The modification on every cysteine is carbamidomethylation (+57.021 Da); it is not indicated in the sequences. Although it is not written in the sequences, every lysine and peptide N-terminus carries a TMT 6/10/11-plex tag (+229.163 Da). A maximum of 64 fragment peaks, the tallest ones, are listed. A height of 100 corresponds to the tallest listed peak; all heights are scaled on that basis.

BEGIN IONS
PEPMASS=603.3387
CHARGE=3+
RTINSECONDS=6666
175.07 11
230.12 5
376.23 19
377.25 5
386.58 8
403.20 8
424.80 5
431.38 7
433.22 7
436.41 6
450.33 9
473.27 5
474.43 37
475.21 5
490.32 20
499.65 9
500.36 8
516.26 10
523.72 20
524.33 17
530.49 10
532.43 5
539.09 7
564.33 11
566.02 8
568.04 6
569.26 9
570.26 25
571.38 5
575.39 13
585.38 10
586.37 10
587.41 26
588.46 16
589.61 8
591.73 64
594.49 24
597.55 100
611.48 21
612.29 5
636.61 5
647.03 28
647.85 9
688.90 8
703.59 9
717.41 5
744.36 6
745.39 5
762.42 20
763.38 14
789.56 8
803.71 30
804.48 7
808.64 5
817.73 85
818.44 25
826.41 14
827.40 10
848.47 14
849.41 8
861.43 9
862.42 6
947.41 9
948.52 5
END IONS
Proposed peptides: {"R(cit)SISSSRSENVLSR": "high"}
Modified residues: citrullination on R1
Chemical formula: C70[13C]4H131N24[15N]O27
Precursor error: +10.6 ppm
Matched intensity: 34%
Bonds covered: 6 of 13
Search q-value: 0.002
Precursor neutral mass: 1806.994 Da
Order taken from the database: R1-I3, S8-S13
Identified fragments:
- y1, 175.07
- y7^2+, 403.20
- b6^2+, 424.80
- y4 or b2, 474.43
- y9^2+, 524.33
- y10^2+, 568.04
- b3, 587.41
- p-18^3+, 597.55
- b13^2+, 817.73
- b6, 848.47
- b6 isotope, 849.41

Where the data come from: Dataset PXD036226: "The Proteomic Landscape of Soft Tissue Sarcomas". This sample is of Homo sapiens origin. Sample details: material: formalin-fixed paraffin-embedded tumour tissue; clinical group: soft tissue sarcoma; mixed: 10 sarcoma patient samples plus pooled reference; fraction: high-pH fraction 05. Protein digestion was performed with trypsin. Precursors were fragmented using CID; instrument: Orbitrap Fusion Lumos. Fragment m/z values are accurate only to about 0.5.